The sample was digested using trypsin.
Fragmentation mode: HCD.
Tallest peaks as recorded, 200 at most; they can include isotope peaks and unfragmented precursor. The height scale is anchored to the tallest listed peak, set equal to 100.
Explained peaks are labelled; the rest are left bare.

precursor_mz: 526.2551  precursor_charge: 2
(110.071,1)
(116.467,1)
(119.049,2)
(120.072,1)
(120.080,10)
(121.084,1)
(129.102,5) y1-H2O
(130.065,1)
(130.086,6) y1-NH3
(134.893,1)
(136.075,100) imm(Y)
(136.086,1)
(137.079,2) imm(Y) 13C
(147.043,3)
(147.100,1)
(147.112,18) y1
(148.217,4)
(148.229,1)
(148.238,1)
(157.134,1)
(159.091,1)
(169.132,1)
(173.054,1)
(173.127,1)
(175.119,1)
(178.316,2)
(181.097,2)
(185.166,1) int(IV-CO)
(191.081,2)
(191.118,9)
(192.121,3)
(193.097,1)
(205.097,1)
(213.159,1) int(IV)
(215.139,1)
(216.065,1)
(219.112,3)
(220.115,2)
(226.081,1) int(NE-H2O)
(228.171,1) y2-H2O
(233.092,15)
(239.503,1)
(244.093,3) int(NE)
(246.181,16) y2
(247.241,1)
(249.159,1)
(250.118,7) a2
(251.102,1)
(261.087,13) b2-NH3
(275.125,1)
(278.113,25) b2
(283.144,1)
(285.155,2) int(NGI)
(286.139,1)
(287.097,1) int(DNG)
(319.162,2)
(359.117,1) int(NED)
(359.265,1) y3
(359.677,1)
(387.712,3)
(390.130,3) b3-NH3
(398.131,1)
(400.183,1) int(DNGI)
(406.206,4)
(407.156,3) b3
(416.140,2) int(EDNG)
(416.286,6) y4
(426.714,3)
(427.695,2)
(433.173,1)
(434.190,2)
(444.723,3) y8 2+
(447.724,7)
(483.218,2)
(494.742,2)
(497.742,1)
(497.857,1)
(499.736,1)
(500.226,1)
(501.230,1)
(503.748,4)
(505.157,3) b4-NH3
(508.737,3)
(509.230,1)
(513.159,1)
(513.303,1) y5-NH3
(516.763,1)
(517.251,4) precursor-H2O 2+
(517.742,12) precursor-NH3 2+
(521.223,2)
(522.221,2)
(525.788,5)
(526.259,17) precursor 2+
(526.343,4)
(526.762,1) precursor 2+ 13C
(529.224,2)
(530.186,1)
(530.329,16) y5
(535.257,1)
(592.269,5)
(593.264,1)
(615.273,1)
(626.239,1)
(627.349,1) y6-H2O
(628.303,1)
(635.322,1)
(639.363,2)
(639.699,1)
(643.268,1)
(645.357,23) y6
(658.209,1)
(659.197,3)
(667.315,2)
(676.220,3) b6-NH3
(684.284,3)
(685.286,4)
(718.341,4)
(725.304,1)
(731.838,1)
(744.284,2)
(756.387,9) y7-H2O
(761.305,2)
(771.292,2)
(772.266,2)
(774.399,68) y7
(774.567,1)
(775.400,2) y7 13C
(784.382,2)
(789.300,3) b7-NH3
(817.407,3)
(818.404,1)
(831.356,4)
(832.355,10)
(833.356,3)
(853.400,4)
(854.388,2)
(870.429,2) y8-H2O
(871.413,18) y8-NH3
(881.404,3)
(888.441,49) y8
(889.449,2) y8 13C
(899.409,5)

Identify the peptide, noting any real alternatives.
YNEDNGIVK
Confidence: near certain, 99%

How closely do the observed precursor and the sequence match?
Referenced to the computed m/z of 526.2564, the error is -2.4 ppm.

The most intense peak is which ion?
Identity of m/z 136.075: imm(Y) - the immonium ion of tyrosine.

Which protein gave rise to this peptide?
60S ribosomal protein l2 (Rt10032_c10g4331, A0A511KLF9, Rhodotorula toruloides), residues 213 to 221; it is shared, with other genes numbering 2.

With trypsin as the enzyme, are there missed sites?
None were missed.